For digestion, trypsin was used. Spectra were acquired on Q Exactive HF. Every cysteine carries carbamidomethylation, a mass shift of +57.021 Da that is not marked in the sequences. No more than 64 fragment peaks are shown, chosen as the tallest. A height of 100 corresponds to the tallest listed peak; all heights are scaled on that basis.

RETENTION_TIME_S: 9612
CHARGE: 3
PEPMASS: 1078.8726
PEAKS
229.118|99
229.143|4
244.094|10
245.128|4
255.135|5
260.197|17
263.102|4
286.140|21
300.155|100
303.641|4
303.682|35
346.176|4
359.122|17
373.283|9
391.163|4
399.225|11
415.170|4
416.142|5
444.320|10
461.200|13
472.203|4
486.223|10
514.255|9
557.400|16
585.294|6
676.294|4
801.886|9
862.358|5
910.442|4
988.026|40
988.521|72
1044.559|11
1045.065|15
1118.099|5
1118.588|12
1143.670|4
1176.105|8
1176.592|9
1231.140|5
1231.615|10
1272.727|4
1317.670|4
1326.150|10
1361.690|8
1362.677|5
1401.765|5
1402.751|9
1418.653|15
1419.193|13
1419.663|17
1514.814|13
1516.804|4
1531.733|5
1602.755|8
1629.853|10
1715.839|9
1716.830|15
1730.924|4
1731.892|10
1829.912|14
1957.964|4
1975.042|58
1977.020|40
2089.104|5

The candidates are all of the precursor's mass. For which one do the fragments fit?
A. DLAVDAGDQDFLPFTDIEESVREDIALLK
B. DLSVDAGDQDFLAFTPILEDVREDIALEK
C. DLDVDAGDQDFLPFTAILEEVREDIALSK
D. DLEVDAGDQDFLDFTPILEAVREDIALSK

DLAVDAGDQDFLPFTDIEESVREDIALLK, option A. b and y ions matched to peaks: 18 for A, 2 for B, 3 for C and 1 for D.

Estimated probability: 0.99
Fragment ions: 300.16 (b3), 229.12 (b2), 988.52 (y17^2 13C), 1975.04 (y17), 988.03 (y17^2), 286.14 (int. AVD), 359.12 (int. DQD), 260.20 (y2), 557.40 (y5), 1045.07 (y18^2 13C), 461.20 (int. PFTD), 1044.56 (y18^2), 399.23 (b4), 244.09 (int. DQ), 444.32 (y4), 1629.85 (y14), 373.28 (y3), 514.26 (b5), 585.29 (b6), 1118.10 (y19^2), 1231.14 (y21-17^2), 1401.77 (y12), 416.14 (int. GDQD), 1272.73 (y11), 1730.92 (y15), 391.16 (int. QDF), 1143.67 (y10), 245.13 (int. PF), 346.18 (int. PFT), 263.10 (int. DF)